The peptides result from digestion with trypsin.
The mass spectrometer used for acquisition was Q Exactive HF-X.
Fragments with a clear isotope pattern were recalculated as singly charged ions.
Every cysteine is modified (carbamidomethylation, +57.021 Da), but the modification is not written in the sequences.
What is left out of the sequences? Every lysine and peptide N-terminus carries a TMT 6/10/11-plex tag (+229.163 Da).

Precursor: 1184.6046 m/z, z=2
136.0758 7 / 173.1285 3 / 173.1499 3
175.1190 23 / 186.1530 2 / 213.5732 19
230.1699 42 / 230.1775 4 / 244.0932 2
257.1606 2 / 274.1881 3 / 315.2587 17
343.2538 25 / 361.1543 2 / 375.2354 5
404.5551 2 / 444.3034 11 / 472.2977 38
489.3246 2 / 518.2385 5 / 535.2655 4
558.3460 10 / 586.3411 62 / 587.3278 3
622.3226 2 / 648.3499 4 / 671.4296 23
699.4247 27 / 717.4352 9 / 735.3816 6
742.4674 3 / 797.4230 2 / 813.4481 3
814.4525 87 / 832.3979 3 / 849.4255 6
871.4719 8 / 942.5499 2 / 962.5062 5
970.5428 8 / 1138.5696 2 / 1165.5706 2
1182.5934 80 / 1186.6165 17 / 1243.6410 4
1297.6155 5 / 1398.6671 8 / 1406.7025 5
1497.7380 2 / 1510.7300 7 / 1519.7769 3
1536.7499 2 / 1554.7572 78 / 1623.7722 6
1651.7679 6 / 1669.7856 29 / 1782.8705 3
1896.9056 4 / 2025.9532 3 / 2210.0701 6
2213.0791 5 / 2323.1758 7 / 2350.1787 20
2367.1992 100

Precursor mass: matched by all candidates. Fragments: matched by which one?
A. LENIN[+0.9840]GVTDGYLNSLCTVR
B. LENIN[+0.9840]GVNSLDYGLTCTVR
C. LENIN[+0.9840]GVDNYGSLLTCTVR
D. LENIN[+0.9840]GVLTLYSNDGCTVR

Option A.

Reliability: 99%
Fragment annotation: 136.0758 imm. Y, 175.1190 y1, 230.1699 tag ion, 244.0932 int EN, 257.1606 y2-NH3, 274.1881 y2, 315.2587 a1, 343.2538 b1, 361.1543 int SLC, 375.2354 y3, 444.3034 a2, 472.2977 b2, 518.2385 y4-NH3, 535.2655 y4, 558.3460 a3, 586.3411 b3, 648.3499 y5, 671.4296 a4, 699.4247 b4, 735.3816 y6, 797.4230 b5-NH3, 814.4525 b5, 832.3979 y7-NH3, 849.4255 y7, 871.4719 b6, 942.5499 a7, 962.5062 y8, 970.5428 b7, 1165.5706 y10-NH3, 1182.5934 y10, 1186.6165 b9, 1243.6410 b10, 1297.6155 y11, 1398.6671 y12, 1406.7025 b11, 1497.7380 y13, 1519.7769 b12, 1536.7499 y14-H2O, 1554.7572 y14, 1651.7679 y15-H2O, 1669.7856 y15, 1782.8705 y16, 1896.9056 y17, 2025.9532 y18